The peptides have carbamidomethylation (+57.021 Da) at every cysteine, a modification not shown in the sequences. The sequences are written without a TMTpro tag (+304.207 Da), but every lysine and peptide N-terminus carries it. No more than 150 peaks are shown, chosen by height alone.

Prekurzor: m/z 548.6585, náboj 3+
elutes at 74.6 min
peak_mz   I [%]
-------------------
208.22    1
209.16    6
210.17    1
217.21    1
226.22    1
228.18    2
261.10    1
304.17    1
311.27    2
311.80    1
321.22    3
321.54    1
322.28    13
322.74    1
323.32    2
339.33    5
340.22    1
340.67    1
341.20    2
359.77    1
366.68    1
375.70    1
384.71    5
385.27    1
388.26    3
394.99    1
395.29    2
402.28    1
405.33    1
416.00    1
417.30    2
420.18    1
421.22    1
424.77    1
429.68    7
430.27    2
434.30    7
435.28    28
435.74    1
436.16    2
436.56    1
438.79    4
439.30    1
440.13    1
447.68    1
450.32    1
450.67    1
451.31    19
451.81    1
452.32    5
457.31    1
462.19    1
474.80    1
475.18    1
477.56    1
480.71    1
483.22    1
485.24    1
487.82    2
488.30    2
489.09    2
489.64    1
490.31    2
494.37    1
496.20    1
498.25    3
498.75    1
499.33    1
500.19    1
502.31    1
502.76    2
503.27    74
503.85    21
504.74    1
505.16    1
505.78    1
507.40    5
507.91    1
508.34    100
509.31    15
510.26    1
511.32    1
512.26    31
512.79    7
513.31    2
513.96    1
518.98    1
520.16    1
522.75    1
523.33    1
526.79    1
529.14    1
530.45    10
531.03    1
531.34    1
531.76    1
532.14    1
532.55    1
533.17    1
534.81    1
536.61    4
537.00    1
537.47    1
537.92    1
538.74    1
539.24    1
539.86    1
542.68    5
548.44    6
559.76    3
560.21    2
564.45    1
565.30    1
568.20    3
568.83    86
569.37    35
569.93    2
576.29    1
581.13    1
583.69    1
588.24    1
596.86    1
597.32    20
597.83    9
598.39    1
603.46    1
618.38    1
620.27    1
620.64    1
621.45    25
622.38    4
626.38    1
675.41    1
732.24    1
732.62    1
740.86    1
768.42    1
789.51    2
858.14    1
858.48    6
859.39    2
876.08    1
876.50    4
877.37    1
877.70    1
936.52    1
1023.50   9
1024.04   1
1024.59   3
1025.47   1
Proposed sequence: EALGGGSFLGK
Confidence: 0.99
Modified residues: only the fixed ones; Chemical formula: C62[13C]14H124N14[15N]4O21; Species: Streptomyces formicae; Neutral mass: 1642.954 Da; Residues the ladder does not order: E1-G6
Peaks accounted for: 508.34: y2, 568.83: b9^2+, 503.27: b8-H2O^2+, 512.26: b8^2+, 621.45: y3, 451.31: y1, 509.31: y2 M+1, 1023.50: b8, 858.48: b7-H2O, 384.71: y4^2+, 876.50: b7, 622.38: y3 M+1, 438.79: b7^2+, 311.27: y3^2+, 859.39: b7-H2O M+1, 395.29: b6^2+, 877.37: b7 M+1

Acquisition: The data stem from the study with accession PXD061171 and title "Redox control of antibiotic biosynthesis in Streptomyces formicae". Sample from Streptomyces formicae. Sample conditions: material: whole-cell biomass; medium: SFM agar; time: 5 days growth. The digesting enzyme was trypsin. The instrument was Orbitrap Eclipse, and the fragmentation method was CID. Fragment tolerance: 0.5 m/z.